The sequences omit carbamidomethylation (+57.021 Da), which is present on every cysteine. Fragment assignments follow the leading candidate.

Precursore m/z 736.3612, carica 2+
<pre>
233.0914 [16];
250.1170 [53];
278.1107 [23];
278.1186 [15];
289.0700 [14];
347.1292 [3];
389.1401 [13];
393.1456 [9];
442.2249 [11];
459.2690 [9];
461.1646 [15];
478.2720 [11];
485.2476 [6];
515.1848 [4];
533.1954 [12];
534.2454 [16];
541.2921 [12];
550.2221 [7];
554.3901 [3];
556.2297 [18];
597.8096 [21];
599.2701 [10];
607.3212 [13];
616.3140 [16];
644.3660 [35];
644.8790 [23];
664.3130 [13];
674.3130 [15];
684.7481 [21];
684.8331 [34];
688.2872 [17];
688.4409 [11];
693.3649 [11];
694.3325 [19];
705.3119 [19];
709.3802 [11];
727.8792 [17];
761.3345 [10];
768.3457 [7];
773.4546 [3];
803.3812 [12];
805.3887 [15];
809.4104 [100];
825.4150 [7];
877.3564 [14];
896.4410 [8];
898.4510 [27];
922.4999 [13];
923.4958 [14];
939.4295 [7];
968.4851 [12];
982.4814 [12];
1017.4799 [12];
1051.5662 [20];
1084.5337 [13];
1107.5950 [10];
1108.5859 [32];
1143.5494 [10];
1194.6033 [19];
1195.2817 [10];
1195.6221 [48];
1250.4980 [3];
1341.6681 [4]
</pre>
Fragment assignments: 478.2720 is y4, 607.3212 is y5 +E, 809.4104 is y7 +TT, 922.4999 is y8 +I, 1107.5950 is y11 +GGA, 1194.6033 is y12 +S, 597.8096 is y12^2+, 278.1107 is b2 +NY, 550.2221 is b6, 347.1292 is b3-H2O, 533.1954 is b6-NH3, 250.1170 is a2, 923.4958 is y8 13C
Candidates: {"NYSGGAITTEFGVR": "fairly high"}
Chemical formula: C64H98N18O22
Calculated mass: 1470.7103 Da
Error: -1.7 ppm
Backbone bonds with an ion: 6 of 13
Protein match: Susd and RagB outer membrane lipoprotein (SAMN05444388_10227, A0A1M5IBB6)
Protein positions: 471-484
Measured neutral mass: 1470.708 Da
Residues the ladder does not order: N1-Y2, G4-A6, F11-R14

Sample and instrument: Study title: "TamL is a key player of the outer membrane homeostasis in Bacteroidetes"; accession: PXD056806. The material is from Flavobacterium johnsoniae. Sample conditions: medium: CYE medium. The proteins had been digested by trypsin. Data acquired on timsTOF Pro.